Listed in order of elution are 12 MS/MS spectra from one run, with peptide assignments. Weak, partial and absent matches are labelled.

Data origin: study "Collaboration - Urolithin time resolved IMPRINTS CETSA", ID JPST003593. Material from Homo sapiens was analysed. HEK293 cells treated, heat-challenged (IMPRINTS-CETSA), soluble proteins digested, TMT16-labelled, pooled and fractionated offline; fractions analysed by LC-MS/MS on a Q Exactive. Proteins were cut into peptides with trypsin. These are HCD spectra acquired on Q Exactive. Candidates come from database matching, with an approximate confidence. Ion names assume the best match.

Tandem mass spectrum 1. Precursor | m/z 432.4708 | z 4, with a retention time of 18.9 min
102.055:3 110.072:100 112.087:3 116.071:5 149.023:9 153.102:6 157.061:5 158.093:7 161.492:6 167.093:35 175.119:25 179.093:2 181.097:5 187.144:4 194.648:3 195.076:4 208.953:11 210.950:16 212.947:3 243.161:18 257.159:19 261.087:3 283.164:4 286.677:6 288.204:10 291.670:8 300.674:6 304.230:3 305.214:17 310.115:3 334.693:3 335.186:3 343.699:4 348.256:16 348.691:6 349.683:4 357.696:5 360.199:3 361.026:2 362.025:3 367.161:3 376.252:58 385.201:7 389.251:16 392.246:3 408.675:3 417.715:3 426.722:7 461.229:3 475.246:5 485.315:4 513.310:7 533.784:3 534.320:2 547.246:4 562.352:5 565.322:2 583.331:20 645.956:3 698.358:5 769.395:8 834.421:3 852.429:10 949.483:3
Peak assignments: 175.119 [y1 +R], 288.204 [y2 +L], 389.251 [y3 +T], 583.331 [y4 +H[+57.0215]], 698.358 [y5 +D], 349.683 [y5^2+], 769.395 [y6 +A], 385.201 [y6^2+], 376.252 [b1 +[+304.2071]-A], 513.310 [b2 +H], 257.159 [b2^2+], 300.674 [b3^2+ +S], 357.696 [b4^2+ +N], 158.093 [y1-NH3], 565.322 [y4-H2O], 283.164 [y4-H2O^2+], 852.429 [y7-CH4SO], 949.483 [y8-CH4SO], 291.670 [b3-H2O^2+], 348.691 [b4-H2O^2+], 348.256 [a1], 485.315 [a2], 310.115 [internal-DH[+57.0215]], 110.072 [Imm-H], 112.087 [Imm-R-NH3], 305.214 [whole tag]
Candidates, best first:
1) [+304.2071]-AHSNPM[+15.9949]ADH[+57.0215]TLR (confidence 75%)

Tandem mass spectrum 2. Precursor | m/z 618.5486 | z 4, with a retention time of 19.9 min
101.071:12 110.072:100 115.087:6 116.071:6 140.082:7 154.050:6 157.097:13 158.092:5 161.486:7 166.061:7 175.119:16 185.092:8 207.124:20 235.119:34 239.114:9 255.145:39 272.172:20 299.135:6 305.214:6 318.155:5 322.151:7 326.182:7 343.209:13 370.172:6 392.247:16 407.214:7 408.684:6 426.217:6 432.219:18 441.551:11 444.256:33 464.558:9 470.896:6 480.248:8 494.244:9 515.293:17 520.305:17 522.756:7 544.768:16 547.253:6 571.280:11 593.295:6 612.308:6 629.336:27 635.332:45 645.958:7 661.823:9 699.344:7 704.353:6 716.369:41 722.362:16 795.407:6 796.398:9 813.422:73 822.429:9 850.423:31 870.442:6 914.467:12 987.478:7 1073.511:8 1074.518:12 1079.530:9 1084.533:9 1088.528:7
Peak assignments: 175.119 [y1 +R], 272.172 [y2 +P], 343.209 [y3 +A], 444.256 [y4 +T], 515.293 [y5 +A], 629.336 [y6 +N], 716.369 [y7 +S], 813.422 [y8 +P], 407.214 [y8^2+], 914.467 [y9 +T], 392.247 [b1 +[+304.2071]-S], 520.305 [b2 +Q], 635.332 [b3 +D], 722.362 [b4 +S], 850.423 [b5 +Q], 987.478 [b6 +H], 494.244 [b6^2+], 1088.528 [b7 +T], 544.768 [b7^2+], 593.295 [b8^2+ +P], 661.823 [b9^2+ +H], 441.551 [b9^3+], 158.092 [y1-NH3], 255.145 [y2-NH3], 326.182 [y3-NH3], 612.308 [y6-NH3], 699.344 [y7-NH3], 795.407 [y8-H2O], 796.398 [y8-NH3], 1084.533 [y11-CH4SO], 704.353 [b4-H2O], 822.429 [a5], 157.097 [internal-PS-CO], 185.092 [internal-PS], 207.124 [internal-PH-CO], 235.119 [internal-PH], 239.114 [internal-HT], 299.135 [internal-PSN], 322.151 [internal-PHS], 370.172 [internal-PSNA], 101.071 [Imm-Q], 110.072 [Imm-H], 305.214 [whole tag]
Candidates, best first:
1) [+304.2071]-SQDSQHTPHSM[+15.9949]TPSNATAPR isolated at M+1 (confidence 99%)

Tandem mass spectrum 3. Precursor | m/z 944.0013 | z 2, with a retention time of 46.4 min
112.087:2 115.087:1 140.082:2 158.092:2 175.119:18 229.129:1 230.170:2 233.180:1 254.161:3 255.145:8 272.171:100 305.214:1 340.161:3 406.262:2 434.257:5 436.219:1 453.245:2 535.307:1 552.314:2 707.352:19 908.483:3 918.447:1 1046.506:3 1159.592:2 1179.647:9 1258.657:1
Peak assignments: 175.119 [y1 +R], 272.171 [y2 +P], 1179.647 [y12], 434.257 [b1 +[+304.2071]-E], 535.307 [b2 +T], 707.352 [b4 +GD], 918.447 [b7 +PGG], 1046.506 [b8 +Q], 1159.592 [b9 +L], 1258.657 [b10 +V], 158.092 [y1-NH3], 254.161 [y2-H2O], 255.145 [y2-NH3], 406.262 [a1], 340.161 [internal-PGGQ], 453.245 [internal-PGGQL], 552.314 [internal-PGGQLV], 112.087 [Imm-R-NH3], 305.214 [whole tag]
Candidates, best first:
1) [+304.2071]-ETGDPGGQLVLAGDPR isolated at M+1 (confidence 99%)

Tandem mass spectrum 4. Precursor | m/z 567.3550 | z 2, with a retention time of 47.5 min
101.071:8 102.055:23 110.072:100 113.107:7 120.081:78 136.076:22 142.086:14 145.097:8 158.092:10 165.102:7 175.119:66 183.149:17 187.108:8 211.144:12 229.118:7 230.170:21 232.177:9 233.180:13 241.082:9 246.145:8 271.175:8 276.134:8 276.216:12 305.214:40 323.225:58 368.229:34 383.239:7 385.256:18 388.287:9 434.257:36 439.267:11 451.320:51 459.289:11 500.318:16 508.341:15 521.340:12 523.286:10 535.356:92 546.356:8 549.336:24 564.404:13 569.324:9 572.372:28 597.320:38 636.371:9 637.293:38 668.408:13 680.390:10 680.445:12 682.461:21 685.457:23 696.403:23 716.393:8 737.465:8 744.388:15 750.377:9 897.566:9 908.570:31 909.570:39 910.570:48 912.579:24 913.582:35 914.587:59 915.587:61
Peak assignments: 175.119 [y1 +R], 385.256 [y3 +PI], 682.461 [y6 +ALL], 523.286 [b2 +[+304.2071]-M[+15.9949]A], 636.371 [b3 +L], 158.092 [y1-NH3], 271.175 [y2-NH3], 368.229 [y3-NH3], 459.289 [b2-CH4SO], 572.372 [b3-CH4SO], 685.457 [b4-CH4SO], 535.356 [prec-CH4SO^2+], 305.214 [whole tag]
Candidates, best first:
1) [+304.2071]-M[+15.9949]ALLPIR (confidence 65%)

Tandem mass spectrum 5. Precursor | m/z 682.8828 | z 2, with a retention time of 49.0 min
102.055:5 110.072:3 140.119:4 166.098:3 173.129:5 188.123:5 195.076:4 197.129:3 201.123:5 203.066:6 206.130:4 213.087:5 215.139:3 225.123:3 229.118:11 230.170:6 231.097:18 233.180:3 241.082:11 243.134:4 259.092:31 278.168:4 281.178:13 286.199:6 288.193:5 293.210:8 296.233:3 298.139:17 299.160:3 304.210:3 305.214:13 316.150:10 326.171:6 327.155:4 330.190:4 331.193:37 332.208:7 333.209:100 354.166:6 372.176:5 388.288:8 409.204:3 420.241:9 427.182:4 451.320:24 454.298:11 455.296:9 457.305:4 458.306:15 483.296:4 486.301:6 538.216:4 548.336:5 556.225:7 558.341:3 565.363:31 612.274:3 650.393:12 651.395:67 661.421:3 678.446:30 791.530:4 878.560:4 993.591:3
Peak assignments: 451.320 [y1 +K[+304.2071]], 565.363 [y2 +N], 678.446 [y3 +L], 791.530 [y4 +I], 878.560 [y5 +S], 993.591 [y6 +D], 259.092 [b2 +EE], 372.176 [b3 +I], 548.336 [y2-NH3], 661.421 [y3-NH3], 241.082 [b2-H2O], 354.166 [b3-H2O], 556.225 [b5-H2O], 102.055 [a1], 231.097 [a2], 298.139 [internal-IDS-H2O], 316.150 [internal-IDS], 305.214 [whole tag]
Candidates, best first:
1) EEIDSILNK[+304.2071] (confidence 99%)

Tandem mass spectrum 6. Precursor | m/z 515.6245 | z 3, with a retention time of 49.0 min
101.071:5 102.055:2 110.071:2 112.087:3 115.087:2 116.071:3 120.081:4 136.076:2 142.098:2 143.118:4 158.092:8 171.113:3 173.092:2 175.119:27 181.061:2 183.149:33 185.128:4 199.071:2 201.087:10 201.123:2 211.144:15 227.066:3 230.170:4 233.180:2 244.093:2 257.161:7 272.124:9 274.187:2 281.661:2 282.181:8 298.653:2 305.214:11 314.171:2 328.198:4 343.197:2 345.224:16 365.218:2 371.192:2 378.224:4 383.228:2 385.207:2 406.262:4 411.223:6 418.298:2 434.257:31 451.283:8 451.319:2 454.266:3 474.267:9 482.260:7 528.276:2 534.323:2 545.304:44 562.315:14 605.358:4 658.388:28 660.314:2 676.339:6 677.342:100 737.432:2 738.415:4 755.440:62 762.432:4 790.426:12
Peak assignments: 175.119 [y1 +R], 274.187 [y2 +V], 345.224 [y3 +A], 474.267 [y4 +E], 545.304 [y5 +A], 658.388 [y6 +L], 755.440 [y7 +P], 378.224 [y7^2+], 434.257 [b1 +[+304.2071]-E], 562.315 [b2 +Q], 677.342 [b3 +D], 790.426 [b4 +L], 158.092 [y1-NH3], 257.161 [y2-NH3], 328.198 [y3-NH3], 528.276 [y5-NH3], 737.432 [y7-H2O], 738.415 [y7-NH3], 660.314 [b3-NH3], 406.262 [a1], 534.323 [a2], 762.432 [a4], 143.118 [internal-AV-CO], 171.113 [internal-AV], 173.092 [internal-AE-CO], 183.149 [internal-LP-CO], 185.128 [internal-LA], 201.087 [internal-AE], 211.144 [internal-LP], 244.093 [internal-QD], 272.124 [internal-AEA], 282.181 [internal-PLA], 314.171 [internal-LAE], 371.192 [internal-AEAV], 385.207 [internal-LAEA], 411.223 [internal-PLAE], 482.260 [internal-PLAEA], 101.071 [Imm-Q], 102.055 [Imm-E], 112.087 [Imm-R-NH3], 305.214 [whole tag]
Candidates, best first:
1) [+304.2071]-EQDLPLAEAVR (confidence 99%)

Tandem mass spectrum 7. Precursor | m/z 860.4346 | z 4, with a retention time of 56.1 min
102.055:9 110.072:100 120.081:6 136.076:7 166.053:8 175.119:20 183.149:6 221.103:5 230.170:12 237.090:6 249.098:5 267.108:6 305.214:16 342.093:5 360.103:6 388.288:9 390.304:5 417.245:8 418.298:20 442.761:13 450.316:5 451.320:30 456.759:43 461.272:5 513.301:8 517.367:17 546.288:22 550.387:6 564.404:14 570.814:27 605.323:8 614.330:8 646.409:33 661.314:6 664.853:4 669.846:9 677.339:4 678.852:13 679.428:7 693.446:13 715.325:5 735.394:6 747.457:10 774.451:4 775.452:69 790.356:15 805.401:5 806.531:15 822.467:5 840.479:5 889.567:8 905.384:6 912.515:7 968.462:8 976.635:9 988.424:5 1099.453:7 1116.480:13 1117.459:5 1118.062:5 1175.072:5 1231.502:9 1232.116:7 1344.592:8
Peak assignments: 175.119 [y1 +R], 417.245 [y3 +LE], 546.288 [y4 +E], 661.314 [y5 +D], 790.356 [y6 +E], 905.384 [y7 +D], 418.298 [b1 +[+304.2071]-L], 517.367 [b2 +V], 646.409 [b3 +E], 775.452 [b4 +E], 912.515 [b5 +H], 456.759 [b5^2+], 513.301 [b6^2+ +L], 570.814 [b7^2+ +D], 614.330 [b8^2+ +S], 678.852 [b9^2+ +E], 735.394 [b10^2+ +I], 988.424 [y8-CH4SO], 1116.480 [y9-CH4SO], 1231.502 [y10-CH4SO], 1344.592 [y11-CH4SO], 605.323 [b8-H2O^2+], 669.846 [b9-H2O^2+], 390.304 [a1], 747.457 [a4], 249.098 [internal-EH-H2O], 267.108 [internal-EH], 342.093 [internal-DED-H2O], 360.103 [internal-DED], 102.055 [Imm-E], 110.072 [Imm-H], 305.214 [whole tag]
Candidates, best first:
1) [+304.2071]-LVEEHLDSEIQK[+304.2071]LDQM[+15.9949]DEDELER isolated at M+1 (confidence 90%)

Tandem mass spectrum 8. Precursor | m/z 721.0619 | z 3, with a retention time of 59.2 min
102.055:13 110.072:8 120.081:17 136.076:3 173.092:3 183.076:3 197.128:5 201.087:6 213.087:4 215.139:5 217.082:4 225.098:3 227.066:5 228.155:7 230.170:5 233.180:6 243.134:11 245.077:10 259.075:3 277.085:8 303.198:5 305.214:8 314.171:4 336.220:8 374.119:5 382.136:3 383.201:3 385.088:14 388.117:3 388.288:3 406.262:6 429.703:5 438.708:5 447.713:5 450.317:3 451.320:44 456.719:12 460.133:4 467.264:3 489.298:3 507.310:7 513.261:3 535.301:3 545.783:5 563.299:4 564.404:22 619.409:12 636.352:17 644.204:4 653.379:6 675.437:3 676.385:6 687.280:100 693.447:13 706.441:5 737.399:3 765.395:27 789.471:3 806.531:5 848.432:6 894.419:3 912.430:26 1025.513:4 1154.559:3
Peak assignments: 451.320 [y1 +K[+304.2071]], 564.404 [y2 +L], 693.447 [y3 +E], 806.531 [y4 +L], 406.262 [b1 +[+304.2071]-T], 507.310 [b2 +T], 636.352 [b3 +E], 765.395 [b4 +E], 912.430 [b5 +M[+15.9949]], 1025.513 [b6 +L], 1154.559 [b7 +E], 675.437 [y3-H2O], 489.298 [b2-H2O], 848.432 [b5-CH4SO], 894.419 [b5-H2O], 737.399 [a4], 314.171 [internal-LEA], 102.055 [Imm-E], 305.214 [whole tag]
Candidates, best first:
1) [+304.2071]-TTEEM[+15.9949]LEAELELK[+304.2071] isolated at M+1 (confidence 99%)

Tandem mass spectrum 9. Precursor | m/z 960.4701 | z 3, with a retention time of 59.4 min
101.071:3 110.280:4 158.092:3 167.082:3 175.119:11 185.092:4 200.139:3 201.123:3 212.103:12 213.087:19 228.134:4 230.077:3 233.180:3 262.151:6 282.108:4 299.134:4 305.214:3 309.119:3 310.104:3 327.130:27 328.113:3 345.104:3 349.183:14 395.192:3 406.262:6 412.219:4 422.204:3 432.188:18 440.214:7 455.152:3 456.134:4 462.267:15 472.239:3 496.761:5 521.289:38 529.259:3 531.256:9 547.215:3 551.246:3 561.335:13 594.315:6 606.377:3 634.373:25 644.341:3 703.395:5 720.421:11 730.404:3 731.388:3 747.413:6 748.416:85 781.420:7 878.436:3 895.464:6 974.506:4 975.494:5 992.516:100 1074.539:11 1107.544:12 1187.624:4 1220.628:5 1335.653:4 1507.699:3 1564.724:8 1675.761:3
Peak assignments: nothing assigned
Candidates, best first: none found

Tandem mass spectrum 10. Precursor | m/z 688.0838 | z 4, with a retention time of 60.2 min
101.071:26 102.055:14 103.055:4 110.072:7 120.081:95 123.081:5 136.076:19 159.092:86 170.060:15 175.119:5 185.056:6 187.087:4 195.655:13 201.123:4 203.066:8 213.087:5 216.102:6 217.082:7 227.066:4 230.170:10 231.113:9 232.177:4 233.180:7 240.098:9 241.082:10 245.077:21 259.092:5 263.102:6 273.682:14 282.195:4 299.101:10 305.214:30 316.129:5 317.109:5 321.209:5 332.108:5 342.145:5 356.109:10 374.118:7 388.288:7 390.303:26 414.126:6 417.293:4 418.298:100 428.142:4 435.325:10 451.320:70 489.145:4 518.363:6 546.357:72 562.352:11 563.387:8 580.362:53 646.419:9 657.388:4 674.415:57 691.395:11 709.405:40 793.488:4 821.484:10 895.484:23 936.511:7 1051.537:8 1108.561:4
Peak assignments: 451.320 [y1 +K[+304.2071]], 580.362 [y2 +E], 709.405 [y3 +E], 895.484 [y4 +W], 418.298 [b1 +[+304.2071]-I], 546.357 [b2 +Q], 674.415 [b3 +Q], 821.484 [b4 +F], 936.511 [b5 +D], 1051.537 [b6 +D], 1108.561 [b7 +G], 562.352 [y2-H2O], 691.395 [y3-H2O], 657.388 [b3-NH3], 390.303 [a1], 518.363 [a2], 646.419 [a3], 793.488 [a4], 185.056 [internal-SD-H2O], 203.066 [internal-SD], 217.082 [internal-DE-CO], 227.066 [internal-DE-H2O], 241.082 [internal-EE-H2O], 245.077 [internal-DE], 259.092 [internal-EE], 263.102 [internal-FD], 316.129 [internal-WE], 317.109 [internal-DGGS], 332.108 [internal-SDE], 356.109 [internal-DEE-H2O], 374.118 [internal-DEE], 489.145 [internal-DEED], 101.071 [Imm-Q], 102.055 [Imm-E], 120.081 [Imm-F], 159.092 [Imm-W], 305.214 [whole tag]
Candidates, best first:
1) [+304.2071]-IQQFDDGGSDEEDIWEEK[+304.2071] isolated at M+1 (confidence 99%)

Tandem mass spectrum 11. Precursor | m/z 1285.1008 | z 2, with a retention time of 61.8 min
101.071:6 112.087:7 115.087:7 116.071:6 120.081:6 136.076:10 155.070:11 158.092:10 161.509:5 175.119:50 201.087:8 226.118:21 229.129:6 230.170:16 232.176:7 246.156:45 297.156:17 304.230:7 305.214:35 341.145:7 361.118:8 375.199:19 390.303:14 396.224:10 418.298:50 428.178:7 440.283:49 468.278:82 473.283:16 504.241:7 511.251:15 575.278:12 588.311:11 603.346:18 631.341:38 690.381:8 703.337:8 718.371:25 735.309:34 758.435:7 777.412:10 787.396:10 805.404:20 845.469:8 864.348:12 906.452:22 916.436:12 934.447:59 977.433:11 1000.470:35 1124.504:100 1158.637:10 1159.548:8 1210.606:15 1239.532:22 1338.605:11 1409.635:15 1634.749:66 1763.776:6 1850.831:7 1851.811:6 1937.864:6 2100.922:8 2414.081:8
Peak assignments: 175.119 [y1 +R], 246.156 [y2 +A], 375.199 [y3 +E], 504.241 [y4 +E], 575.278 [y5 +A], 735.309 [y6 +C[+57.0215]], 864.348 [y7 +E], 977.433 [y8 +L], 1124.504 [y9 +F], 1239.532 [y10 +D], 1338.605 [y11 +V], 1409.635 [y12 +A], 1634.749 [y14 +PQ], 1763.776 [y15 +E], 1850.831 [y16 +S], 1937.864 [y17 +S], 2100.922 [y18 +Y], 468.278 [b1 +[+304.2071]-Y], 631.341 [b2 +Y], 718.371 [b3 +S], 805.404 [b4 +S], 934.447 [b5 +E], 158.092 [y1-NH3], 229.129 [y2-NH3], 787.396 [b4-H2O], 916.436 [b5-H2O], 440.283 [a1], 603.346 [a2], 690.381 [a3], 777.412 [a4], 906.452 [a5], 201.087 [internal-AE], 226.118 [internal-PQ], 297.156 [internal-PQA], 361.118 [internal-EC[+57.0215]A], 396.224 [internal-PQAV], 511.251 [internal-PQAVD], 101.071 [Imm-Q], 112.087 [Imm-R-NH3], 120.081 [Imm-F], 136.076 [Imm-Y], 305.214 [whole tag]
Candidates, best first:
1) [+304.2071]-YYSSEPQAVDFLEC[+57.0215]AEEAR isolated at M+1 (confidence 99%)

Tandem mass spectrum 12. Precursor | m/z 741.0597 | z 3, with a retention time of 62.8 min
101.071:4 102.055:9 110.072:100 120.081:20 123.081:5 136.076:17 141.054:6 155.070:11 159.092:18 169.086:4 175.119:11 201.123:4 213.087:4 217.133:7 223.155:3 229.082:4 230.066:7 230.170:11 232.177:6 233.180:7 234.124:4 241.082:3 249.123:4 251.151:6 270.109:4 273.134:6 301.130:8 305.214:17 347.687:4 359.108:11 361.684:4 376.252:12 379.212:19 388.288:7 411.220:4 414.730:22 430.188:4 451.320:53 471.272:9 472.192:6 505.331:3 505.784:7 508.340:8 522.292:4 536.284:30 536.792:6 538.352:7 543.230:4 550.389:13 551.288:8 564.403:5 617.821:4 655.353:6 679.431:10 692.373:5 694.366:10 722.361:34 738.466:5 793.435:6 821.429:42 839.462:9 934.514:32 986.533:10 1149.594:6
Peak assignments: 451.320 [y1 +K[+304.2071]], 550.389 [y2 +V], 679.431 [y3 +E], 839.462 [y4 +C[+57.0215]], 986.533 [y5 +F], 1149.594 [y6 +Y], 376.252 [b1 +[+304.2071]-A], 536.284 [b2 +C[+57.0215]], 722.361 [b3 +W], 821.429 [b4 +V], 934.514 [b5 +L], 617.821 [b7^2+ +HY], 694.366 [a3], 793.435 [a4], 223.155 [internal-LH-CO], 251.151 [internal-LH], 273.134 [internal-HY-CO], 301.130 [internal-HY], 102.055 [Imm-E], 110.072 [Imm-H], 120.081 [Imm-F], 136.076 [Imm-Y], 159.092 [Imm-W], 305.214 [whole tag]
Candidates, best first:
1) [+304.2071]-AC[+57.0215]WVLHYFC[+57.0215]EVK[+304.2071] isolated at M+1 (confidence 99%)